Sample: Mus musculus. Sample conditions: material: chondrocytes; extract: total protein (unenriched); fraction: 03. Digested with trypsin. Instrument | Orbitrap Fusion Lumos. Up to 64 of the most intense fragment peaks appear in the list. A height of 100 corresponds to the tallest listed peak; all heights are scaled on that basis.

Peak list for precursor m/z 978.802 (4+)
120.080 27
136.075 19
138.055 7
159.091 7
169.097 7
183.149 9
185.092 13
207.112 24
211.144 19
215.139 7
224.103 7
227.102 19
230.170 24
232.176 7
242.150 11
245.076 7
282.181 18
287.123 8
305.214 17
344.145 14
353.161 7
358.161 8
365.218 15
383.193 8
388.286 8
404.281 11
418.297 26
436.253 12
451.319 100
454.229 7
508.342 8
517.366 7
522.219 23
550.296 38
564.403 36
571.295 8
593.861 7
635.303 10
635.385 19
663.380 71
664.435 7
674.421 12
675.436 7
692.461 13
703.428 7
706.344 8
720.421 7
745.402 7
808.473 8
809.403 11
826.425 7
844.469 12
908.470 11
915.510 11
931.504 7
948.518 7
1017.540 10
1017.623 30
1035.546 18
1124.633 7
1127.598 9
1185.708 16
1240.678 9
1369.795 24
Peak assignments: y1 +K[+304.2071] 451.319, y2 +L 564.403, y3 +Q 692.461, y6 +PEV 1017.623, y8 +PA 1185.708, y10 +PS 1369.795, b1 +[+304.2071]-M 436.253, b2 +N 550.296, b3 +I 663.380, b6 +PST 948.518, b7 +S 1035.546, y3-17 675.436, b7-18 1017.540, a3 635.385, int(PA) 169.097, int(IP-28) 183.149, int(PS) 185.092, int(IP) 211.144, int(PE) 227.102, int(QL) 242.150, int(PLA) 282.181, int(PEVQ) 454.229, immonium F 120.080, immonium W 159.091, cleaved tag 305.214
Match: [+304.2071]-MNIPSTSPWSVPLPLATVFTVPSPAPEVQLK[+304.2071]
Conf.: probable
Modifications: a TMTpro tag on the N-terminus and a TMTpro tag on K31; Explained intensity: 58%; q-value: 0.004; Species: Mus musculus; Measured neutral mass: 3911.179 Da; Stretches of unproven order: P4-T6, P8-V21, P22-S23, P24-A25, P26-V28